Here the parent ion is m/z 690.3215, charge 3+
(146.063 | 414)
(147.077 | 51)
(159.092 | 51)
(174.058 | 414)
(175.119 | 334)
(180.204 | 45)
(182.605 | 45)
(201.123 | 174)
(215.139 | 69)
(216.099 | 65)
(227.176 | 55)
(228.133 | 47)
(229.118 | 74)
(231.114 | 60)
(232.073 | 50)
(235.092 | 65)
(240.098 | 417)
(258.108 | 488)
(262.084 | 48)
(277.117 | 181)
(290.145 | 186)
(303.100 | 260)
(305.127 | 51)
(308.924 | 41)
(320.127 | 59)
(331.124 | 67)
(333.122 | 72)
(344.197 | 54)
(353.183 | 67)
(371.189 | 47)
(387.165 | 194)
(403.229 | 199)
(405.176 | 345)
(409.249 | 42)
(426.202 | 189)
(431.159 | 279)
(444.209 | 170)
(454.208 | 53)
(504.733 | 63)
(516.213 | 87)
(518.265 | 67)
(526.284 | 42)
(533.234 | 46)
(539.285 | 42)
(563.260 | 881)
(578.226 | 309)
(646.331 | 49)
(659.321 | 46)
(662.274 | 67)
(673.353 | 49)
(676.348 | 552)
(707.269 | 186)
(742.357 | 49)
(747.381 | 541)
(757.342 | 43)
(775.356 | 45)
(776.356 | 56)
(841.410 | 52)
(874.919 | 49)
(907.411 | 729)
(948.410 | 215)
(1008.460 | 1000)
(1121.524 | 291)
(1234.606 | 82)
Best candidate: (+42.01)-MEQFEQLLTC(+57.02)AIC(+57.02)LDR (0.99)
PTMs: acetylation on the N-terminus, carbamidomethylation on C10 and carbamidomethylation on C13
Formula: C87H141N23O29S3
Matched intensity: 81%
Bonds covered: 14 of 15
Source protein: RING finger protein nhl-1 (PSYICH_LOCUS5131, A0A9P0CT90)
Location: 1-16
Species: Psylliodes chrysocephalus
Fragment matches: {"146.063": "a1", "174.058": "b1", "175.119": "y1", "201.123": "int. LD-CO", "215.139": "int. LT", "227.176": "int. LL", "229.118": "int. LD", "232.073": "int. C(+57.02)A", "240.098": "int. EQ-H2O", "258.108": "int. EQ", "262.084": "int. TC(+57.02)", "277.117": "int. FE", "290.145": "y2", "303.100": "b2", "333.122": "int. TC(+57.02)A", "353.183": "int. EQL-H2O", "371.189": "int. EQL", "387.165": "int. EQF-H2O", "403.229": "y3", "405.176": "int. EQF", "431.159": "b3", "454.208": "y7 2+", "504.733": "y8 2+", "533.234": "int. QFEQ", "563.260": "y4", "578.226": "b4", "659.321": "y5-NH3", "676.348": "y5", "707.269": "b5", "747.381": "y6", "874.919": "y14-H2O 2+", "907.411": "y7", "948.410": "b7", "1008.460": "y8"}

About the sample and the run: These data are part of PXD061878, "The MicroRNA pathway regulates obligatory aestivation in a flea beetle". Derived from Psylliodes chrysocephalus. Experimental condition: material: whole body, adult females (pool of 4). Digestion enzyme: trypsin. Fragmentation: HCD; instrument: Q Exactive.